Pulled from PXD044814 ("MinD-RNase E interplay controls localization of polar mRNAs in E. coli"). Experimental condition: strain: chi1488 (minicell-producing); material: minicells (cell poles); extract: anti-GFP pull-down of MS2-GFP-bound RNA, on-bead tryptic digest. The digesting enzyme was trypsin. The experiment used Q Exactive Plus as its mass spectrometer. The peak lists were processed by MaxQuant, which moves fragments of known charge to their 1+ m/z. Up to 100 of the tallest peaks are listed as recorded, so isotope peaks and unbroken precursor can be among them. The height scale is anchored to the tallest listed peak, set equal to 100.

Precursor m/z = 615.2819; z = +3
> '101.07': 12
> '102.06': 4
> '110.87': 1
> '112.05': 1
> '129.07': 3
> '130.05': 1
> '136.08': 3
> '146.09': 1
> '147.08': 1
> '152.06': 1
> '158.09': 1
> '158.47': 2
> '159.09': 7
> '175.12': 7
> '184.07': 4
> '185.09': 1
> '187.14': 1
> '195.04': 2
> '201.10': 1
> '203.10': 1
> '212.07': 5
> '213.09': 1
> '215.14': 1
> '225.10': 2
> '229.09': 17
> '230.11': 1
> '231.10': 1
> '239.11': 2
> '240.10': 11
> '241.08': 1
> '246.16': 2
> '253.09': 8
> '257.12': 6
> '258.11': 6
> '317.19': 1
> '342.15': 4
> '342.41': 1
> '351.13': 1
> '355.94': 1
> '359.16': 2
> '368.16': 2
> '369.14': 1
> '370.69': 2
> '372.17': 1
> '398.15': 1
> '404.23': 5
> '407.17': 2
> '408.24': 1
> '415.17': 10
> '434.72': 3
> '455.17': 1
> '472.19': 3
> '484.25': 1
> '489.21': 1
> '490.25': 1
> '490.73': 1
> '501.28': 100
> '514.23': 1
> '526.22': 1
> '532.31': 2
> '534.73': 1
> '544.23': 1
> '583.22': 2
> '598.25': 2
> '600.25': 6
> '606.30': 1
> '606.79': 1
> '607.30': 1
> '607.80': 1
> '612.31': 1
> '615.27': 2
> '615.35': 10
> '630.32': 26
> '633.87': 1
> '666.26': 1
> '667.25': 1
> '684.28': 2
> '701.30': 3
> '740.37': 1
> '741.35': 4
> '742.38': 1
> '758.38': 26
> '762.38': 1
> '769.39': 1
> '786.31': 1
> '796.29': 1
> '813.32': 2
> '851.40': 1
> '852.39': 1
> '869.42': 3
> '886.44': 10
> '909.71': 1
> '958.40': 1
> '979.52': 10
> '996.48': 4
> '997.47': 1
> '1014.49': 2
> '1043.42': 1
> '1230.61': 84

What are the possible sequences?
NNWGQTEQQQEPSAAR (0.99)

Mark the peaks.
101.07 immonium Q, 102.06 immonium E, 158.09 y1-NH3, 159.09 immonium W, 175.12 y1, 185.09 int(PS), 201.10 a2, 203.10 int(TE-CO), 212.07 b2-NH3, 213.09 int(TE-H2O), 229.09 b2, 230.11 int(QT), 231.10 int(TE), 240.10 int(EQ-H2O), 246.16 y2, 257.12 int(QQ), 258.11 int(EQ), 317.19 y3, 359.16 int(QTE), 370.69 y7-H2O++, 372.17 int(WGQ), 398.15 b3-NH3, 404.23 y4, 415.17 b3, 434.72 y8-H2O++, 455.17 b4-NH3, 472.19 b4, 484.25 y5-NH3, 501.28 y5, 514.23 int(EQQQ), 583.22 b5-NH3, 600.25 b5, 612.31 y6-H2O, 630.32 y6, 684.28 b6-NH3, 701.30 b6, 740.37 y7-H2O, 741.35 y7-NH3, 758.38 y7, 813.32 b7-NH3, 869.42 y8-NH3, 886.44 y8, 958.40 b8, 996.48 y9-H2O, 997.47 y9-NH3, 1014.49 y9

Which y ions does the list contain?
y1, y2, y3, y4, y5, y6, y7, y8 and y9.